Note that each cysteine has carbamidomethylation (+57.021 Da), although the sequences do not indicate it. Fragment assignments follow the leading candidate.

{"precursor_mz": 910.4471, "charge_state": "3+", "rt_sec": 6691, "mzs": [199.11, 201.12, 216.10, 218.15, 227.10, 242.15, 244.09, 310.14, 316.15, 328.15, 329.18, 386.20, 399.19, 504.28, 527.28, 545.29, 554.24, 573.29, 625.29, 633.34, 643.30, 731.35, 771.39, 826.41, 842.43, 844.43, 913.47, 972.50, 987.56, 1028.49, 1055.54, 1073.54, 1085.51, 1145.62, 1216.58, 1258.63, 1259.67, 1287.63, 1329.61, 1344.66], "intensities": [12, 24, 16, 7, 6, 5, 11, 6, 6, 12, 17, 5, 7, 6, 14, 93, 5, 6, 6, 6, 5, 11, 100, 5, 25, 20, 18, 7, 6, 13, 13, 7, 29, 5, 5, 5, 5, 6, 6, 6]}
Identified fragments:
y2 218.15
y5 545.29
y7 771.39
y7(2+) 386.20
y8 842.43
y9 913.47
y10 1028.49
y11 1085.51
b5 573.29
b7 731.35
b8 844.43
b9 972.50
b10 1073.54
b12 1287.63
y2-NH3 201.12
y3-H2O 329.18
y5-H2O 527.28
b2-NH3 199.11
b3-NH3 328.15
b6-NH3 643.30
b10-H2O 1055.54
NE-CO internal 216.10
PE internal 227.10
LQ internal 242.15
NE internal 244.09
VES internal 316.15
PTEA internal 399.19
PEPTE internal 554.24
PEPTEA internal 625.29
Match: SKEVESALQTVDLNEGDAAPEPTEAK with an M+1 precursor
Match probability: 90%
Modified residues: none
Formula: C114H186N30O47
Calculated mass: 2727.3087 Da
Bonds covered: 13 of 25
Protein match: Breast carcinoma-amplified sequence 1 (BCAS1, O75363)
Protein positions: 406-431
Precursor neutral mass: 2728.319 Da (M+1 peak)
Order not fixed by the main ion series: S1-E5, S6-A7, V11-D12, L13-E15, P20-E21, P22-E24, A25-K26

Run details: The specimen is from Homo sapiens. Conditions of this sample: material: colon mucosa biopsy; clinical group: rheumatoid arthritis, gastrointestinal healthy; method: label-free LC-MS/MS, Q Exactive Plus, positive DDA. Proteins were subjected to digestion with trypsin. MS/MS fragmentation: HCD.